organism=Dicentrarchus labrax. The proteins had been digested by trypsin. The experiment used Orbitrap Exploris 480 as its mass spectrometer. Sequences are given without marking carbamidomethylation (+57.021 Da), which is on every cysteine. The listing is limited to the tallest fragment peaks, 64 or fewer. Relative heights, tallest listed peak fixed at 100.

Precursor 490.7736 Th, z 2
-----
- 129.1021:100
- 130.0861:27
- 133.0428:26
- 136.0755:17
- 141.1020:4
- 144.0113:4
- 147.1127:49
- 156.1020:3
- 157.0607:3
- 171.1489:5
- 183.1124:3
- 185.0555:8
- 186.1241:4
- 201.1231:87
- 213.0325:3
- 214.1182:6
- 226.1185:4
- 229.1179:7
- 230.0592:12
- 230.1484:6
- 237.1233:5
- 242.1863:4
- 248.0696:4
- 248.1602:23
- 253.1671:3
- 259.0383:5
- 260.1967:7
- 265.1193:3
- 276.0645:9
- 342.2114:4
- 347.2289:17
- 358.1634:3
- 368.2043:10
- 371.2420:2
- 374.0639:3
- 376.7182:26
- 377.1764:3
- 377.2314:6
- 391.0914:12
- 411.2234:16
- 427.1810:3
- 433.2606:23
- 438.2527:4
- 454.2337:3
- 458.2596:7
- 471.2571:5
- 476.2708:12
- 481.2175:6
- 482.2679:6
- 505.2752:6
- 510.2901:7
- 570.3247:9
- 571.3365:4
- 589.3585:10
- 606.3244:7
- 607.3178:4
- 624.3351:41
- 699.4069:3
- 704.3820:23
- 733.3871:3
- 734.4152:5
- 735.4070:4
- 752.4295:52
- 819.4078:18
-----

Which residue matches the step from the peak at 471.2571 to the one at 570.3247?
The step is 99.0676; valine (V) has residue mass 99.0684 and matches it.

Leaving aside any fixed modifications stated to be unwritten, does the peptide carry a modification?
None to report.

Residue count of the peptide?
It contains 8 residues.

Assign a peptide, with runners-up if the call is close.
DIKNVYTK
Posterior probability: 99%

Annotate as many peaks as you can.
129.10 [y1-H2O] | 201.12 [a2] | 752.43 [y6] | 147.11 [y1] | 624.34 [y5] | 130.09 [y1-NH3] | 376.72 [y6^2] | 433.26 [y7^2] | 248.16 [y2] | 136.08 [imm Y] | 411.22 [y3] | 368.20 [y6-NH3^2] | 570.32 [b5] | 229.12 [b2] | 510.29 [y4] | 606.32 [y5-H2O] | 505.28 [int. KNVY] | 230.15 [y2-H2O] | 214.12 [int. NV] | 237.12 [int. YT-CO] | 471.26 [b4] | 734.42 [y6-H2O] | 735.41 [y6-NH3] | 242.19 [int. IK] | 342.21 [int. KNV] | 186.12 [int. NV-CO] | 733.39 [b6] | 265.12 [int. YT] | 454.23 [b4-NH3]

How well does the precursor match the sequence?
Using the theoretical m/z of 490.7742, one obtains an error of -1.2 ppm.

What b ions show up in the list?
b2, b4, b5 and b6.